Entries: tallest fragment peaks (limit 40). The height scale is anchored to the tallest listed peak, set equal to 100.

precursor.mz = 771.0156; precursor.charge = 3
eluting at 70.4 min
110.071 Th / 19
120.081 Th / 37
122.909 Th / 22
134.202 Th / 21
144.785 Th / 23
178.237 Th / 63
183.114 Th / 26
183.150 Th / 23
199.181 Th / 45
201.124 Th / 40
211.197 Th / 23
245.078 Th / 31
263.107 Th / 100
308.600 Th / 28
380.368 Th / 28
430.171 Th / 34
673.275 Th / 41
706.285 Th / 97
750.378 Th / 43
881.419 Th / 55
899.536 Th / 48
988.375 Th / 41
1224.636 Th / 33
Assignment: QC[+57.0215]QQQADEVTEIMLNNFDK
Assignment confidence: 60%
Alternatives: something else (confidence 40%)
Measured neutral mass: 2310.025 Da
Annotation: 750.378: y6, 881.419: y7, 673.275: b5, 988.375: b8, 120.081: F immonium

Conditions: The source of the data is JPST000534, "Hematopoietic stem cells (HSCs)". Origin (species): Mus musculus. Recorded for this sample: material: hematopoietic stem cells. Proteins were subjected to digestion with trypsin. The instrument was Orbitrap Fusion Lumos.